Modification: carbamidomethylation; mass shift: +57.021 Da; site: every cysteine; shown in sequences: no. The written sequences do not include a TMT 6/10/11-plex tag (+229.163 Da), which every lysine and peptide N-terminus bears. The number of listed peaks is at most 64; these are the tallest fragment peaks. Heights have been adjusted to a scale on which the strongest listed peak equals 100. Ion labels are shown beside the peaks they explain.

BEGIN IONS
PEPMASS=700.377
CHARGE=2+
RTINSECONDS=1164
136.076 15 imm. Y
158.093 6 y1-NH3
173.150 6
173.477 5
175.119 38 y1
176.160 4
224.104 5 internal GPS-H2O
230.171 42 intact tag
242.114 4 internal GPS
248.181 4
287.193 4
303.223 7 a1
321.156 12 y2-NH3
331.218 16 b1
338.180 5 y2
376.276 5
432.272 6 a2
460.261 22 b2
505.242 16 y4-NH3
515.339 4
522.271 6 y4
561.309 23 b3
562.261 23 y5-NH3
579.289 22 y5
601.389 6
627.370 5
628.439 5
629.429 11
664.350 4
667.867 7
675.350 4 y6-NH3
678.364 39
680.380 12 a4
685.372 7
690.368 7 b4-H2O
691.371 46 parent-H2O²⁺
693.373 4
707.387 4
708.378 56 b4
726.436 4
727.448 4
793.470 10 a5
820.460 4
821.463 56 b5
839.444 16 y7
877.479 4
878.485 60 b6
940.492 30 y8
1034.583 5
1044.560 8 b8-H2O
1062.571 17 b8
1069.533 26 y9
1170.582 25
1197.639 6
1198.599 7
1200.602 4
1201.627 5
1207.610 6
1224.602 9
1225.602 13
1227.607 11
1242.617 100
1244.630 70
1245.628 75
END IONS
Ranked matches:
1) TETFLGPSYR, probability 0.99
Mods: only the fixed ones | Chemical formula: C61[13C]4H99N14[15N]O19 | Theoretical neutral mass: 1398.7346 Da | Intensity explained: 56% | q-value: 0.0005 | Precursor neutral mass: 1398.739 Da | Residues whose order the peaks leave open: P7-S8

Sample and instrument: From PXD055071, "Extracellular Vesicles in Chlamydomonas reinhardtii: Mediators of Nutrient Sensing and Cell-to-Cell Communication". Species of origin: Chlamydomonas reinhardtii. The proteins had been digested by trypsin. The mass spectrometer used was Orbitrap Fusion, with HCD as the fragmentation method.